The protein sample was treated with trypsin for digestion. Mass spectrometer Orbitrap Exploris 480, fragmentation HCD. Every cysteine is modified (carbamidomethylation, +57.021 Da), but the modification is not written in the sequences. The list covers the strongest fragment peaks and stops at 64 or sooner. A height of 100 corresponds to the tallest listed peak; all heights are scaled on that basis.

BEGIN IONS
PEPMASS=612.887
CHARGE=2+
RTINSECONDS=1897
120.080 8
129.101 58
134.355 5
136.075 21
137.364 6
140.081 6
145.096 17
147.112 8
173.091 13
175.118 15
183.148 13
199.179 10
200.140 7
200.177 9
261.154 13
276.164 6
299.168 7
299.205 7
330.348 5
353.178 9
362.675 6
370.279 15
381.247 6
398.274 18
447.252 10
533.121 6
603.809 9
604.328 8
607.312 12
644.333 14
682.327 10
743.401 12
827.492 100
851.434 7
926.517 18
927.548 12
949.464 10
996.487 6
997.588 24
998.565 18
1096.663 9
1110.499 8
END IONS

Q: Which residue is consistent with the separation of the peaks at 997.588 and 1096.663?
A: That is a gap of 99.075, so it matches valine (V) (residue mass 99.068).

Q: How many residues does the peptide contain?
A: 13 residues in total.

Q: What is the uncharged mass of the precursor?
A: Computed: 1223.759 Da. Method: (m/z − 1.00728) × 2.

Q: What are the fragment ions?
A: 147.112 is y1; 261.154 is y3; 447.252 is y5; 827.492 is y9; 997.588 is y11; 1096.663 is y12; 299.205 is b3; 398.274 is b4; 129.101 is y1-18; 381.247 is b4-17; 200.177 is a2; 370.279 is a4

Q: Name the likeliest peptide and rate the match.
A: KVAVPGLISVGGK
Conf.: 99%

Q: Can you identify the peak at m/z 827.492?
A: For m/z 827.492, the assignment is y9: the last 9 residues (PGLISVGGK), charge 1+.